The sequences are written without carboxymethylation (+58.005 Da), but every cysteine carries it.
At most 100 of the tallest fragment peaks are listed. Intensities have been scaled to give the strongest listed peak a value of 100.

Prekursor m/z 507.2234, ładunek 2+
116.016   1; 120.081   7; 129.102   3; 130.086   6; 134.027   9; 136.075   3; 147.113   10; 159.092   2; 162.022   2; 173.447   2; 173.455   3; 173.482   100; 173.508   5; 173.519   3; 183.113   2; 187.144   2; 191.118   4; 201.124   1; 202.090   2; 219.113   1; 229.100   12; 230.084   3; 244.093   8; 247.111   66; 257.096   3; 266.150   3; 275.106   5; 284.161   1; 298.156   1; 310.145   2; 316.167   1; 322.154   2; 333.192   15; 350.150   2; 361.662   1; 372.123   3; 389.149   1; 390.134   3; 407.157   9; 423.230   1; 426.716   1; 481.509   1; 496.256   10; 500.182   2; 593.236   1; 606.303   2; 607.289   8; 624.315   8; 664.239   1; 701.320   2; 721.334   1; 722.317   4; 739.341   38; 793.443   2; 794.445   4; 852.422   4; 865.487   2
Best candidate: CLDQYWK
Assignment confidence: high
Modified residues: only the fixed ones
Formula: C46H64N10O14S
Theoretical neutral mass: 1012.4324 Da
Error: -0.2 ppm
Bonds covered: 6 of 6
Residues whose order the peaks leave open: none
Assigned peaks: y(1)-H2O 129.10, y(1)-NH3 130.09, a(1) 134.03, Y immonium 136.08, y(1) 147.11, W immonium 159.09, int. DQ 244.09, a(2) 247.11, b(2)-H2O 257.10, b(2) 275.11, y(2)-NH3 316.17, int. YW-CO 322.15, y(2) 333.19, int. YW 350.15, y(5)-NH3++ 361.66, b(3)-H2O 372.12, b(3) 390.13, int. DQY 407.16, y(6)++ 426.72, y(3) 496.26, b(4)-H2O 500.18, int. DQYW 593.24, y(4)-H2O 606.30, y(4)-NH3 607.29, y(4) 624.32, y(5)-H2O 721.33, y(5)-NH3 722.32, y(5) 739.34, y(6) 852.42

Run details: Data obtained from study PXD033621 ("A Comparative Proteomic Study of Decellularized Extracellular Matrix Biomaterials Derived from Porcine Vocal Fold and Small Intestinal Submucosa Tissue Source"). The sample derives from Sus scrofa. Experimental condition: material: small intestinal submucosa; treatment: decellularized (commercial). Protease used: trypsin. What were the spectra measured on? Orbitrap Fusion.